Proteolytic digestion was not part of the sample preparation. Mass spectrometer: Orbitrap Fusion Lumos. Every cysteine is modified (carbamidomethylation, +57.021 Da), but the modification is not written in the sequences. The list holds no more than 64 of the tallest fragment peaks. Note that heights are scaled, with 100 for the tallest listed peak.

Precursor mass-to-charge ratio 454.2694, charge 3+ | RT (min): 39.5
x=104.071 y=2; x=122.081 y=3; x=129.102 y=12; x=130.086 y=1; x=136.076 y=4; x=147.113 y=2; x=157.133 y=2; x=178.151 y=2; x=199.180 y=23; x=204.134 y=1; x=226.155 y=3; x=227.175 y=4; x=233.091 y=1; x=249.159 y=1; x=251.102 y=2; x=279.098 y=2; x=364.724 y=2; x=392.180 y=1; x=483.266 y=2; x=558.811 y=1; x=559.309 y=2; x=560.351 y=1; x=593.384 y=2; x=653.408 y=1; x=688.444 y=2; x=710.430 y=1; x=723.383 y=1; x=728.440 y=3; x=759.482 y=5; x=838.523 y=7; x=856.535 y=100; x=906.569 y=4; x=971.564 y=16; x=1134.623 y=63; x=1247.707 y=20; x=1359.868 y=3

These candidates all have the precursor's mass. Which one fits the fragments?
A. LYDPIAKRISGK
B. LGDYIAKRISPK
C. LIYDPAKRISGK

(C)
Matches among the b and y ions: 7 for A, 2 for B and 10 for C.

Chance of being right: 0.99
Fragment ions: y1-H2O+ = 129.10 | y1-NH3+ = 130.09 | imm Y = 136.08 | y1+ = 147.11 | a2+ = 199.18 | y2+ = 204.13 | b2+ = 227.18 | int YD-CO = 251.10 | int YD = 279.10 | int IYD = 392.18 | y10-H2O++ = 558.81 | y5+ = 560.35 | int PAKRIS = 653.41 | y6+ = 688.44 | y7+ = 759.48 | y8-H2O+ = 838.52 | y8+ = 856.54 | y9+ = 971.56 | y10+ = 1134.62 | y11+ = 1247.71